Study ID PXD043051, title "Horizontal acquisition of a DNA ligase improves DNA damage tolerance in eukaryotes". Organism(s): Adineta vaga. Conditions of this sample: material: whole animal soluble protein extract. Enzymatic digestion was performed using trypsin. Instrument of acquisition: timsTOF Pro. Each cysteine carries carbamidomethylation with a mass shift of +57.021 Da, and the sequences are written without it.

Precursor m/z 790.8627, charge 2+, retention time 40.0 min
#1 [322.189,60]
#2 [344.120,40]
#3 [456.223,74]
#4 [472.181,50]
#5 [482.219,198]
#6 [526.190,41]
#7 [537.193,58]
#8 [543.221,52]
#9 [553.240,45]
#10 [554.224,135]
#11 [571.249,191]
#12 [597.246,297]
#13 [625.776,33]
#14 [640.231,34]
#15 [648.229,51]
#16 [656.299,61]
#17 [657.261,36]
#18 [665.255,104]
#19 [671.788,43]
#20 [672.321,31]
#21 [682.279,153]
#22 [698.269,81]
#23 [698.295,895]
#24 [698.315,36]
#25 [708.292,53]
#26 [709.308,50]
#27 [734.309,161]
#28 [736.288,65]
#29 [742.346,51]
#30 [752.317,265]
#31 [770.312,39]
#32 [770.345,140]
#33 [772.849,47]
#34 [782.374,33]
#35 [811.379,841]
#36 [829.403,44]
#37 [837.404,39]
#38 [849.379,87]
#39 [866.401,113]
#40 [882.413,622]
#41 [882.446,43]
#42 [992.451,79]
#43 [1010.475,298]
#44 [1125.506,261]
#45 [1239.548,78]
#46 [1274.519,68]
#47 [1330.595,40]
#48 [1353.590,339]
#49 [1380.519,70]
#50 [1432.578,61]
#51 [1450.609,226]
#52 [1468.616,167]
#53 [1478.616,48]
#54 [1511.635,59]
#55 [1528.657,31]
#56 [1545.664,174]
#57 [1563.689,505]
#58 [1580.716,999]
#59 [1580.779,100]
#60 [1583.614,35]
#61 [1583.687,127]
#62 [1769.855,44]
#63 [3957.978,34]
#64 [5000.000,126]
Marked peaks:
mz,ion
322.189,y2
482.219,y3
597.246,y4
698.295,y5
811.379,y6
882.413,y7
1010.475,y8
1125.506,y9
1239.548,y10
1353.590,y11
456.223,b4
571.249,b5
770.345,b7
1450.609,y12-NH3
553.240,b5-H2O
554.224,b5-NH3
682.279,b6-NH3
866.401,b8-NH3
742.346,a7
1580.716,precursor
344.120,internal NND
472.181,internal NNDQ
Hits: {"LNNNDQALTDCFR": 0.99}
Modifications: only the fixed ones
Calculated mass: 1579.7049 Da
Precursor error: +3.8 ppm
Bonds covered: 10 of 12
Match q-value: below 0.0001
Order taken from the database: L1-N2, F12-R13